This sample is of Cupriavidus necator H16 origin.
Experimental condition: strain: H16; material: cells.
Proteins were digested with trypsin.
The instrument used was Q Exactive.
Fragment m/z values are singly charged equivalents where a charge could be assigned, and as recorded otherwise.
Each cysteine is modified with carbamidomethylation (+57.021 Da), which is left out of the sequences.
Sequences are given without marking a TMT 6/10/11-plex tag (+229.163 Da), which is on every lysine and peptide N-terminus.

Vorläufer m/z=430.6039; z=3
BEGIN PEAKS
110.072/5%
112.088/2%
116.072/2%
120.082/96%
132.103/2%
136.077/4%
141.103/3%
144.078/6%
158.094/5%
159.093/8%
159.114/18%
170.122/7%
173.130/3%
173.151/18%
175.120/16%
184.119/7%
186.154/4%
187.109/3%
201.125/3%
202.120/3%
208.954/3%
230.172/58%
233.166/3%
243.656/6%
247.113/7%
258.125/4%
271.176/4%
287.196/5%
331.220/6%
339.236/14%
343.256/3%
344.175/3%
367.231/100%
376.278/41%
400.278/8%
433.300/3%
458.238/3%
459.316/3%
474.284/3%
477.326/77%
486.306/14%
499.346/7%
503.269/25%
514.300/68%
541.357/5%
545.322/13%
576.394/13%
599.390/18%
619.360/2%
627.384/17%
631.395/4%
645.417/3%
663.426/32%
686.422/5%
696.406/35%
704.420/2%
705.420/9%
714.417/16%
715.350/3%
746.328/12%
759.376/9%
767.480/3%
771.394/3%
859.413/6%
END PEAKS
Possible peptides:
1) HFLSVTK | 0.99
PTMs: only the fixed ones
Chemical formula: C55[13C]8H102N12[15N]2O14
Calculated mass: 1288.7909 Da
Precursor error: -0.8 ppm
Backbone bonds with an ion: 6 of 6
Precursor neutral mass: 1288.790 Da
Termini: one end was not made by the enzyme
Order taken from the database: none
Annotation:
  110.072 H immonium
  120.082 F immonium
  159.114 internal SV-CO
  173.130 internal LS-CO
  184.119 b1^2+
  187.109 internal SV
  201.125 internal LS
  230.172 tag ion
  339.236 a1
  367.231 b1
  376.278 y1
  459.316 y2-H2O
  477.326 y2
  486.306 a2
  514.300 b2
  576.394 y3
  599.390 a3
  627.384 b3
  645.417 y4-H2O
  663.426 y4
  686.422 a4
  696.406 b4-H2O
  714.417 b4